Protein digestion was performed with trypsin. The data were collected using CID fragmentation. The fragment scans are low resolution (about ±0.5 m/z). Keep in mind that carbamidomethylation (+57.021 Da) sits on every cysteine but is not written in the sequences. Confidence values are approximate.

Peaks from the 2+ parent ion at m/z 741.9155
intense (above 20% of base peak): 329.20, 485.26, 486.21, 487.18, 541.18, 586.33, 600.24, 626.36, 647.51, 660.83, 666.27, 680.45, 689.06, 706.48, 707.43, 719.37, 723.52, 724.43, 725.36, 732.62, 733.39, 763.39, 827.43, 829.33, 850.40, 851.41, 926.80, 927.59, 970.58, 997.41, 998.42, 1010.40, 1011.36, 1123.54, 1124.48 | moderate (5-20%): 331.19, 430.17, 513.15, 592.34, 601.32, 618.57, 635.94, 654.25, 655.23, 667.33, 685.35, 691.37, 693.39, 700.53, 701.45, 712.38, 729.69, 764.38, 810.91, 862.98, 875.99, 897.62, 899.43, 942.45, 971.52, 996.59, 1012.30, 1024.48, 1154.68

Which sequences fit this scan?
1. VLSQGVDVVVGTPGR (confidence 0.99)

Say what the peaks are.
329.20 y3, 430.17 y4, 485.26 b5, 486.21 b5 13C, 487.18 y5, 586.33 y6, 592.34 y12(2+), 635.94 y13(2+), 685.35 y7, 732.62 precursor-H2O(2+), 897.62 b9, 899.43 y9, 996.59 b10, 1154.68 b12